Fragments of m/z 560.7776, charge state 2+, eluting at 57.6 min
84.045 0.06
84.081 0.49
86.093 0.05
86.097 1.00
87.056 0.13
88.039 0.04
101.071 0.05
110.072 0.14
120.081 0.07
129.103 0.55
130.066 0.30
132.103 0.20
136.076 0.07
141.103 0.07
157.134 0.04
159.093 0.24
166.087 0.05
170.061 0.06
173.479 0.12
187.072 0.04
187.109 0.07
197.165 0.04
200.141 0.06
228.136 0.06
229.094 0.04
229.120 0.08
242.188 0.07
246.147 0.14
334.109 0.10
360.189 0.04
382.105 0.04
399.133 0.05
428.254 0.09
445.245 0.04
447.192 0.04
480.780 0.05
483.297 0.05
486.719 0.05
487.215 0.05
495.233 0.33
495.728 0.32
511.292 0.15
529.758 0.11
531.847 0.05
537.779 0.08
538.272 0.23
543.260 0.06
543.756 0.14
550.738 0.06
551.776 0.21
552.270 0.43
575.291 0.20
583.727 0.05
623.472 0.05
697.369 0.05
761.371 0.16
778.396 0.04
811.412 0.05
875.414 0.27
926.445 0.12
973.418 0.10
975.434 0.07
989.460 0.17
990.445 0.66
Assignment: KLGEM(ox)WNNL
Match confidence: 0.99
Precursor error: +2.1 ppm
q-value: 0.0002
Precursor neutral mass: 1119.541 Da
Stretches of unproven order: K1-L2, G3-E4
Assignments:
84.045 0.06 = immonium E-H2O
84.081 0.49 = immonium K-NH3
86.093 0.05 = unassigned
86.097 1.00 = immonium L/I
87.056 0.13 = immonium N
88.039 0.04 = unassigned
101.071 0.05 = unassigned
110.072 0.14 = unassigned
120.081 0.07 = unassigned
129.103 0.55 = unassigned
130.066 0.30 = unassigned
132.103 0.20 = y1
136.076 0.07 = unassigned
141.103 0.07 = unassigned
157.134 0.04 = unassigned
159.093 0.24 = immonium W
166.087 0.05 = unassigned
170.061 0.06 = unassigned
173.479 0.12 = unassigned
187.072 0.04 = internal GE
187.109 0.07 = unassigned
197.165 0.04 = unassigned
200.141 0.06 = unassigned
228.136 0.06 = y2-H2O
229.094 0.04 = internal NN
229.120 0.08 = y2-NH3
242.188 0.07 = b2
246.147 0.14 = y2
334.109 0.10 = internal GEM(ox)
360.189 0.04 = y3
382.105 0.04 = unassigned
399.133 0.05 = unassigned
428.254 0.09 = b4
445.245 0.04 = unassigned
447.192 0.04 = internal LGEM(ox)
480.780 0.05 = unassigned
483.297 0.05 = unassigned
486.719 0.05 = b8-NH3++
487.215 0.05 = unassigned
495.233 0.33 = b8++
495.728 0.32 = unassigned
511.292 0.15 = b5-CH4SO
529.758 0.11 = unassigned
531.847 0.05 = unassigned
537.779 0.08 = unassigned
538.272 0.23 = unassigned
543.260 0.06 = unassigned
543.756 0.14 = unassigned
550.738 0.06 = unassigned
551.776 0.21 = precursor-H2O++
552.270 0.43 = precursor-NH3++
575.291 0.20 = b5
583.727 0.05 = unassigned
623.472 0.05 = unassigned
697.369 0.05 = b6-CH4SO
761.371 0.16 = b6
778.396 0.04 = unassigned
811.412 0.05 = b7-CH4SO
875.414 0.27 = b7
926.445 0.12 = unassigned
973.418 0.10 = unassigned
975.434 0.07 = y8-NH3
989.460 0.17 = b8
990.445 0.66 = unassigned

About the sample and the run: Derived from Homo sapiens. Sample details: run type: fraction series; strain: SK-N-MC expressing HLA-A*02:01; material: cells; health: Ewing sarcoma; treatment: interferon gamma; dose: 100 IU/mL; time: 24 h; extract: HLA class I peptides (bb7.2 immunoprecipitation); fraction: 5. The spectra come from peptides that were not subjected to protease digestion. Fragmentation: HCD; instrument: Orbitrap Fusion.